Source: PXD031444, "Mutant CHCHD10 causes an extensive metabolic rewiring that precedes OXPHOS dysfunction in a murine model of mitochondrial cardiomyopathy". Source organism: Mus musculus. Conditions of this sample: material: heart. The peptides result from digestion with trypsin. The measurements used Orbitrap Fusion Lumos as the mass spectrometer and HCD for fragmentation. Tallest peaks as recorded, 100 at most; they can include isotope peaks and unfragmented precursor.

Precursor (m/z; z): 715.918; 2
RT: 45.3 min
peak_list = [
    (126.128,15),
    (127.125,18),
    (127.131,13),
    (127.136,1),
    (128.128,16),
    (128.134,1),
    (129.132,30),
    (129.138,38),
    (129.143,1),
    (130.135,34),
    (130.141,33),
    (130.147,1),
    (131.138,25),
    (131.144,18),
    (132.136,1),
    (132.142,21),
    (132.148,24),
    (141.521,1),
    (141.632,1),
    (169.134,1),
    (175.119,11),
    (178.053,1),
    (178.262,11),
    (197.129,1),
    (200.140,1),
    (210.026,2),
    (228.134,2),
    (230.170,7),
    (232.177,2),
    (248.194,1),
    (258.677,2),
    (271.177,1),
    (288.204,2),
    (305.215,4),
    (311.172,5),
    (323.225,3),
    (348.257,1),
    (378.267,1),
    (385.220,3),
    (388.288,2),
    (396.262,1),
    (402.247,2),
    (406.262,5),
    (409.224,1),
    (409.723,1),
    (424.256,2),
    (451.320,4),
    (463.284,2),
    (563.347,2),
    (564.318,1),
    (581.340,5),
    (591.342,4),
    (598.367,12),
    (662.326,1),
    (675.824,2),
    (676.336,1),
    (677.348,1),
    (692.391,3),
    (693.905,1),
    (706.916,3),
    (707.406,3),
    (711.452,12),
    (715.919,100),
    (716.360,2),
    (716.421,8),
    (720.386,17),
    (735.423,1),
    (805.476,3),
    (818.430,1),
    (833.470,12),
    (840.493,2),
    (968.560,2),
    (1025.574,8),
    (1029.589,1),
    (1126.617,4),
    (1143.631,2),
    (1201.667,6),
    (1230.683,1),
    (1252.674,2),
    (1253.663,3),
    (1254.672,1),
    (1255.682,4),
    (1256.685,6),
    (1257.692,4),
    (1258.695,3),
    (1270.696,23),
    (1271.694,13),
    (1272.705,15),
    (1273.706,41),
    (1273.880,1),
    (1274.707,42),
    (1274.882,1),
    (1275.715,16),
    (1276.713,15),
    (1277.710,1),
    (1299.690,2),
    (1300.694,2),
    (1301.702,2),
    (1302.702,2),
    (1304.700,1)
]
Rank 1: (+304.21)-TGQEIPVNLR - 99%
Mods: a TMTpro tag on the N-terminus
Theoretical neutral mass: 1429.8214 Da
Explained intensity: 66%
Cleavages seen: 8 of 9
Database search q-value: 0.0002
Measured neutral mass: 1429.821 Da
Residues whose order the peaks leave open: P6-V7
Matched peaks: 126.128 is reporter ion | 127.125 is reporter ion | 127.131 is reporter ion | 127.136 is reporter ion | 128.128 is reporter ion | 128.134 is reporter ion | 129.132 is reporter ion | 129.138 is reporter ion | 129.143 is reporter ion | 130.135 is reporter ion | 130.141 is reporter ion | 130.147 is reporter ion | 131.138 is reporter ion | 131.144 is reporter ion | 132.136 is reporter ion | 132.142 is reporter ion | 132.148 is reporter ion | 175.119 is y1 | 271.177 is y2-17 | 288.204 is y2 | 305.215 is intact tag | 311.172 is internal PVN | 378.267 is a1 | 385.220 is y3-17 | 402.247 is y3 | 406.262 is b1 | 424.256 is internal IPVN | 463.284 is b2 | 563.347 is a3 | 581.340 is y5-17 | 591.342 is b3 | 598.367 is y5 | 692.391 is a4 | 706.916 is p-18^2 | 707.406 is p-17^2 | 711.452 is y6 | 715.919 is p^2 | 716.421 is p^2 isotope | 720.386 is b4 | 805.476 is a5 | 833.470 is b5 | 840.493 is y7 | 968.560 is y8 | 1025.574 is y9 | 1029.589 is b7 | 1126.617 is b8-17 | 1143.631 is b8